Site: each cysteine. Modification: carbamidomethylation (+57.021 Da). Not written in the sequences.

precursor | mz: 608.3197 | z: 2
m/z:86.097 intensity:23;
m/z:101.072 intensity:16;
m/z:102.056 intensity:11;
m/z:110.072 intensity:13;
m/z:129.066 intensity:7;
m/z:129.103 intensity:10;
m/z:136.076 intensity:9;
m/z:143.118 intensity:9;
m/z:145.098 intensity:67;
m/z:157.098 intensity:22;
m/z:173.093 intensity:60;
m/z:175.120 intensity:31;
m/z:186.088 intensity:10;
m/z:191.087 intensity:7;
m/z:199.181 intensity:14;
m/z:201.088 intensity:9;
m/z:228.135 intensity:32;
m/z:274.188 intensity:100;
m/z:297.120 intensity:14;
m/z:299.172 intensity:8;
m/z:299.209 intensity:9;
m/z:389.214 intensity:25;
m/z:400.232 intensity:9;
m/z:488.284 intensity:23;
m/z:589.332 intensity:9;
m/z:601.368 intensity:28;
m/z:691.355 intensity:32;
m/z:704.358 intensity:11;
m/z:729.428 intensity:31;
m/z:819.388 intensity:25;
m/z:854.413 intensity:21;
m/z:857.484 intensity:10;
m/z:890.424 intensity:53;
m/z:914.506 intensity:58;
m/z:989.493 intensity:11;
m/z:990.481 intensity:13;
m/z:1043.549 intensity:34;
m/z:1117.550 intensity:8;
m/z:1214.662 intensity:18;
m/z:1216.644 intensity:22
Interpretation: TAEGQQLVDVR
Posterior probability: 99%
Also possible: -
Modified residues: none
Precursor mass error: -0.5 ppm
Bond coverage: 9 of 10
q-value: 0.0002
Protein match: DUF1611 domain-containing protein (SRIMR7_33125, A0ABY3Z9L2)
Neutral mass: 1214.625 Da
Stretches of unproven order: T1-A2
Fragment matches:
- 86.097: Imm-L/I
- 101.072: Imm-Q
- 102.056: Imm-E
- 145.098: a2
- 173.093: b2
- 175.120: y1
- 186.088: internal GQ
- 201.088: internal AE
- 274.188: y2
- 389.214: y3
- 488.284: y4
- 601.368: y5
- 729.428: y6
- 857.484: y7
- 914.506: y8
- 1043.549: y9

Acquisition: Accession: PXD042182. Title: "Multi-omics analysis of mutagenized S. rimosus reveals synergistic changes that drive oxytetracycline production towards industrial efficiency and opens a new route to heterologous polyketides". Source species: Streptomyces rimosus subsp. rimosus. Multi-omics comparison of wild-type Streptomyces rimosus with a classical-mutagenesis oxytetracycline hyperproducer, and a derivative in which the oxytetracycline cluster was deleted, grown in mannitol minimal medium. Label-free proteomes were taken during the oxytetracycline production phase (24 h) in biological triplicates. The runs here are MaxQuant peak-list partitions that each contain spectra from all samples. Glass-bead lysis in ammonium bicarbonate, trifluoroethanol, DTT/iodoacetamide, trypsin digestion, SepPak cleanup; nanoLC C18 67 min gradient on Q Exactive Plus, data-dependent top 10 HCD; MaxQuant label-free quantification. The sample: material: cells. Protein cleavage by trypsin. Peaks come from MaxQuant's processed lists, in which most multiply charged fragments are given as 1+.